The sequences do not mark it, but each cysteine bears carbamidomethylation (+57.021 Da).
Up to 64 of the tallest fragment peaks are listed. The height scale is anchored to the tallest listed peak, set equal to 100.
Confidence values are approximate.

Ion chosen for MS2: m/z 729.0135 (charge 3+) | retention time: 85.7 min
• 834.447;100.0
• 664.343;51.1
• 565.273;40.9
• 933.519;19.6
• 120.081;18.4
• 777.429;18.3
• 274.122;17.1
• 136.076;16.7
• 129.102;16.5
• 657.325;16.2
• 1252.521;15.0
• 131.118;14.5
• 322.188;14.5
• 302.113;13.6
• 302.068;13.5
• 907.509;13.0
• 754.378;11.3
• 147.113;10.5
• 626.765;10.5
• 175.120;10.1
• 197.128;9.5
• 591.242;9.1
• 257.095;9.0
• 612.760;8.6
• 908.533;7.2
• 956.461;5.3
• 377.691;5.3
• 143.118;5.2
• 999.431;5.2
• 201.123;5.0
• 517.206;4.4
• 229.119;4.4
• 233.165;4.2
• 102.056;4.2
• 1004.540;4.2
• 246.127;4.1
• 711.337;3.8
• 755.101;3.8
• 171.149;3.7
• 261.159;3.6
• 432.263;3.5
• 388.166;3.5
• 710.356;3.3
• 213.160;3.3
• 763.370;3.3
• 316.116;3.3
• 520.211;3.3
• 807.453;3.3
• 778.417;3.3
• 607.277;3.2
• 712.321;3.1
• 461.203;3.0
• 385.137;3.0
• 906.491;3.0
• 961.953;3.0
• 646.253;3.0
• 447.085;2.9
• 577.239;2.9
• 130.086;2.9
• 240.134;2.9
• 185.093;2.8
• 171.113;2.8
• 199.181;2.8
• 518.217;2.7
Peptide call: LCNEEKYDEAVGLVNEFR, probability 99%
Modifications: only the fixed ones
Error: +1.3 ppm
Matched intensity: 61%
Bonds covered: 12 of 17
Annotation: 834.447 is y7 | 664.343 is y5 | 565.273 is y4 | 933.519 is y8 | 120.081 is F immonium | 777.429 is y6 | 274.122 is b2 | 136.076 is Y immonium | 1252.521 is b10 | 322.188 is y2 | 626.765 is b10 2+ | 175.120 is y1 | 591.242 is b9 2+ | 956.461 is y16 2+ | 143.118 is internal-AV-CO | 517.206 is b4 | 102.056 is E immonium | 246.127 is a2 | 388.166 is b3 | 213.160 is internal-LV | 316.116 is internal-DEA | 646.253 is b5 | 171.113 is internal-AV | 518.217 is b8-NH3 2+

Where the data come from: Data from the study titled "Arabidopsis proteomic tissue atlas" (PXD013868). Organism(s): Arabidopsis thaliana. Recorded for this sample: strain: Columbia-0; genotype: wild type. Protein cleavage by trypsin. Instrument: Q Exactive HF; fragmentation: HCD.